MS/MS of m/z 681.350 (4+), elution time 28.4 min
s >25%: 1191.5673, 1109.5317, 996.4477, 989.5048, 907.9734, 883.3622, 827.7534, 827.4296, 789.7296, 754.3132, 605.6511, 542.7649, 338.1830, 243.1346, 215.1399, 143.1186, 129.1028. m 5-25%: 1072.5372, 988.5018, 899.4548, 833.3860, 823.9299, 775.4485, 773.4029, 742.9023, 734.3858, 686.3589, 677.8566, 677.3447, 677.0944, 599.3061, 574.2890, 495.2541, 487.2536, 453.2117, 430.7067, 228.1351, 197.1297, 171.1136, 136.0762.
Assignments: 338.1830 [y2 +YR], 453.2117 [y3 +D], 754.3132 [y5 +WD], 883.3622 [y6 +E], 996.4477 [y7 +I], 1109.5317 [y8 +L], 789.7296 [y20+++], 827.4296 [y21+++ +L], 243.1346 [b2 +EI], 988.5018 [b9], 686.3589 [b13++], 899.4548 [b8-H2O], 542.7649 [b10-H2O++], 599.3061 [b11-H2O++], 677.3447 [b13-H2O++], 734.3858 [b14-H2O++], 215.1399 [a2], 677.0944 [prec-NH3++++], 143.1186 [int. LG-CO], 171.1136 [int. LG], 228.1351 [int. NI], 136.0762 [immonium Y]
Putative IDs:
* EILGEHTHANIVGNKLIEWDDYR (90%)
Chemical formula: C121H184N34O38 | Monoisotopic mass: 2721.3511 Da | Share of listed intensity explained: 63% | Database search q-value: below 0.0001 | Protein match: Glutamine synthetase, type I (glnA, Q725N2) | Residues: 410-432 | Taxon: Nitratidesulfovibrio vulgaris | Observed mass: 2721.371 Da | Order taken from the database: E1-I2, G4-A9, N10-G13, N14-K15, W19-D20, Y22-R23

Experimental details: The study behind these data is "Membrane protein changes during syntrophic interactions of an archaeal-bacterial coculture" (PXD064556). The study's record names Nitratidesulfovibrio vulgaris str. Hildenborough and Methanococcus maripaludis S2. Conditions of this sample: material: whole cells; medium: CCMA medium, anaerobic, 37 °C; time: stationary phase. Protease used: trypsin. Tandem mass spectra were obtained on Orbitrap Exploris 480 by means of HCD fragmentation.